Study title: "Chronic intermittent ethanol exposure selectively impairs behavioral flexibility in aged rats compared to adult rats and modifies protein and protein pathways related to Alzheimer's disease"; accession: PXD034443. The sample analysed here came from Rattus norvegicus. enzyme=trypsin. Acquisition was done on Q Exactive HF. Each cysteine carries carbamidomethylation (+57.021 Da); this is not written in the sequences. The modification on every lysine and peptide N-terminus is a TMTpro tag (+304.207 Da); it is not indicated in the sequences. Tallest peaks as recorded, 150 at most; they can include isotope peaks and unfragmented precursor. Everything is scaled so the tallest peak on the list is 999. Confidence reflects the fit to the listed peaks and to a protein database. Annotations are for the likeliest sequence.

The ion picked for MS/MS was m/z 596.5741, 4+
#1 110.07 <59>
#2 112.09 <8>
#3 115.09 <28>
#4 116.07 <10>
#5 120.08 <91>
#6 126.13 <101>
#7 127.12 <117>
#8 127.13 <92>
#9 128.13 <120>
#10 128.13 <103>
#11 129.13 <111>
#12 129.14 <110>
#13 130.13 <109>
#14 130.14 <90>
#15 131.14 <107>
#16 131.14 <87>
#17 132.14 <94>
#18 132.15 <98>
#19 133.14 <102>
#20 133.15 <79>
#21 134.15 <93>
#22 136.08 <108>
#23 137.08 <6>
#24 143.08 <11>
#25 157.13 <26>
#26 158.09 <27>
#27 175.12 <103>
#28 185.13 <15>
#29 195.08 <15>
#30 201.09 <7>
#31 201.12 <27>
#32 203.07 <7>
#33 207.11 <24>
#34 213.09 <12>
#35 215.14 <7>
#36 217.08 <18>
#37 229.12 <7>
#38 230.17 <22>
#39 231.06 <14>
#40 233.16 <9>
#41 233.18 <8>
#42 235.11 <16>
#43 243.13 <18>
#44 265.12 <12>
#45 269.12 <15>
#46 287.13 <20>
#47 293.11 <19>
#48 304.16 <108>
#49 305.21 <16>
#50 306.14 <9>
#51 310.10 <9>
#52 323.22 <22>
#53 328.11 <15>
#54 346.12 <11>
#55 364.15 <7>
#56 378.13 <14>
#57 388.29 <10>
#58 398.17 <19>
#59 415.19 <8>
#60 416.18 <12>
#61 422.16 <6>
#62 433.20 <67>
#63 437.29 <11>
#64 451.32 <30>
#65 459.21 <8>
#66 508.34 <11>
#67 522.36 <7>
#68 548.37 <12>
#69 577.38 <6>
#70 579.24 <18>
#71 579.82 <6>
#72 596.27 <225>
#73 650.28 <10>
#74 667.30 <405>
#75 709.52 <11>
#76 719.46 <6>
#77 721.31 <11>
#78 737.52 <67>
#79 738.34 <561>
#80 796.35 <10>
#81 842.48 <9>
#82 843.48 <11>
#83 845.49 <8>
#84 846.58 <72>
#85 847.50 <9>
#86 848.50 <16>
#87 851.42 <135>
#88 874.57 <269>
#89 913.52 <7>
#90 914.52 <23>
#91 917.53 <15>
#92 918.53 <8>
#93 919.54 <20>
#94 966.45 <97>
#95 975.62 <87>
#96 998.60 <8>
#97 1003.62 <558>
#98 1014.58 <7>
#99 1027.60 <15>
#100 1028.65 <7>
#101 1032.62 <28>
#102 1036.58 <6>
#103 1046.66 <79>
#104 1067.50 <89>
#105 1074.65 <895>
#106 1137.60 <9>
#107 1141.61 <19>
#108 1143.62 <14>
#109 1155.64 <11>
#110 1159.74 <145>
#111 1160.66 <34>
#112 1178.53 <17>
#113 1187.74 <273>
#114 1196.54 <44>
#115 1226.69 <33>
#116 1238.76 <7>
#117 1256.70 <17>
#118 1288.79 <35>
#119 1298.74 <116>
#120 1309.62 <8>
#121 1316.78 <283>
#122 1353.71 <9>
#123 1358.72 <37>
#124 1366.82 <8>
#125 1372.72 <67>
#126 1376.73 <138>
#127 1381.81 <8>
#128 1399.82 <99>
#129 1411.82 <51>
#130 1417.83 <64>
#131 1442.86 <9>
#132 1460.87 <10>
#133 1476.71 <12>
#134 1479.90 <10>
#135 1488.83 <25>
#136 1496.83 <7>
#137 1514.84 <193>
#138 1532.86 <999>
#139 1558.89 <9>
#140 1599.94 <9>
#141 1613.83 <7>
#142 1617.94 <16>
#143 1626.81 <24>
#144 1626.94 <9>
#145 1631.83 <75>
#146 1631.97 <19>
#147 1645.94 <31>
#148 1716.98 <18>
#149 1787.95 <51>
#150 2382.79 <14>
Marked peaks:
immonium H 110.07
immonium R-NH3 112.09
int AA-CO 115.09
reporter ion 126.13
reporter ion 127.12
reporter ion 127.13
reporter ion 128.13
reporter ion 128.13
reporter ion 129.13
reporter ion 129.14
reporter ion 130.13
reporter ion 130.14
reporter ion 131.14
reporter ion 131.14
reporter ion 132.14
reporter ion 132.15
reporter ion 133.14
reporter ion 133.15
reporter ion 134.15
immonium Y 136.08
immonium Y iso1 137.08
int AA 143.08
int AI-CO 157.13
y1-NH3 158.09
y1 175.12
int AI 185.13
int EA 201.09
int DI-CO 201.12
int AY-CO 207.11
int IE-CO 215.14
int TD 217.08
int DI 229.12
int AY 235.11
int IE 243.13
int YE-CO 265.12
y2-NH3 287.13
int YE 293.11
y2 304.16
tag ion 305.21
int AAY 306.14
int ETD-H2O 328.11
int ETD 346.12
int AYE 364.15
y3-H2O 415.19
y3-NH3 416.18
int YEE 422.16
y3 433.20
int IETD 459.21
y4-NH3 579.24
y5-NH3 650.28
y5 667.30
a1 709.52
y6-NH3 721.31
b1 737.52
y6 738.34
a2 846.58
y7 851.42
b2 874.57
y8 966.45
a3 975.62
b3 1003.62
a4 1046.66
y9 1067.50
b4 1074.65
a5 1159.74
y10-H2O 1178.53
b5 1187.74
y10 1196.54
a6 1288.79
y11 1309.62
b6 1316.78
b7-H2O 1399.82
b7 1417.83
b8-H2O 1514.84
b8 1532.86
a9 1617.94
b9 1645.94
b10 1716.98
Candidate sequences:
* KHEAIETDIAAYEER	99%
Modified residues: only the fixed ones
Molecular formula: C92[13C]14H169N23[15N]4O34
Calculated monoisotopic mass: 2382.2676 Da
Error: -0.1 ppm
Share of listed intensity explained: 83%
Cleavages seen: 13 of 14
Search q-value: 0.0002
Protein match: Spectrin beta chain (Sptbn1, A6JQC5)
Organism: Rattus norvegicus
Stretches of unproven order: A11-Y12